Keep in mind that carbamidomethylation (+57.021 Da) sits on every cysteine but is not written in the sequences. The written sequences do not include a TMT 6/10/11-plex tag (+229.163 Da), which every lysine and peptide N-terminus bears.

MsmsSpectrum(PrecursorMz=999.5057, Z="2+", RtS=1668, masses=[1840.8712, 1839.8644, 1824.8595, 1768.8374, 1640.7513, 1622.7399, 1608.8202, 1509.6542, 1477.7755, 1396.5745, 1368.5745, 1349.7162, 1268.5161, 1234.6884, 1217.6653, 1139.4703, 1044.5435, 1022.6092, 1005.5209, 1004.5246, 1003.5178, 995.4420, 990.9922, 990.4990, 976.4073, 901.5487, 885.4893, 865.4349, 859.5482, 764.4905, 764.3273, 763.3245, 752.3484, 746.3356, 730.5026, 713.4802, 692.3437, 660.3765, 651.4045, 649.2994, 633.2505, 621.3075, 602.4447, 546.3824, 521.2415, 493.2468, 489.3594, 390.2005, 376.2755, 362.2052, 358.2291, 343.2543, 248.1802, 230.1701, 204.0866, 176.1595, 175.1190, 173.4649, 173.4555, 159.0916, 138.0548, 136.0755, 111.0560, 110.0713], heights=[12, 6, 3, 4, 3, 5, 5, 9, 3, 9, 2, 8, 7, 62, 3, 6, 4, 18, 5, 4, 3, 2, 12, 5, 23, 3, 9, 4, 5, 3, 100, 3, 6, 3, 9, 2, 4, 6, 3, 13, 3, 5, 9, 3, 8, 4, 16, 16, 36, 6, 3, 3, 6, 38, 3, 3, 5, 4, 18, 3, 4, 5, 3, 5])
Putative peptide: CMQDPDYEQLLK (confidence 0.99)
Error: -1.8 ppm; Explained intensity: 75%; Bonds covered: 10 of 11; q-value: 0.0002; From protein: L-amino-acid oxidase (IL4I1, Q96RQ9); Location: 36-47; Protein's organism: Homo sapiens; Neutral mass: 1996.997 Da; Order not fixed by the main ion series: P5-D6
Explained peaks: 376.2755 -> y1; 489.3594 -> y2; 602.4447 -> y3; 730.5026 -> y4; 859.5482 -> y5; 1022.6092 -> y6; 1234.6884 -> y8; 1349.7162 -> y9; 1477.7755 -> y10; 1608.8202 -> y11; 390.2005 -> b1; 521.2415 -> b2; 649.2994 -> b3; 764.3273 -> b4; 976.4073 -> b6; 1139.4703 -> b7; 1268.5161 -> b8; 1396.5745 -> b9; 1509.6542 -> b10; 1622.7399 -> b11; 713.4802 -> y4-NH3; 1217.6653 -> y8-NH3; 362.2052 -> a1; 493.2468 -> a2; 621.3075 -> a3; 1368.5745 -> a9; 990.4990 -> p-H2O++; 990.9922 -> p-NH3++; 633.2505 -> int(PDYEQ); 746.3356 -> int(PDYEQL); 136.0755 -> immonium Y; 230.1701 -> tag ion

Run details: The sample derives from Homo sapiens. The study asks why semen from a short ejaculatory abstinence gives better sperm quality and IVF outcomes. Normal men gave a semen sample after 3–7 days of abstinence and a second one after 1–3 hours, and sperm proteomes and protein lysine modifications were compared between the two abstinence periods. Sample details: material: sperm from semen; clinical group: normal. Proteolysis was carried out with trypsin. The mass spectrometer used was Orbitrap Fusion, with HCD as the fragmentation method.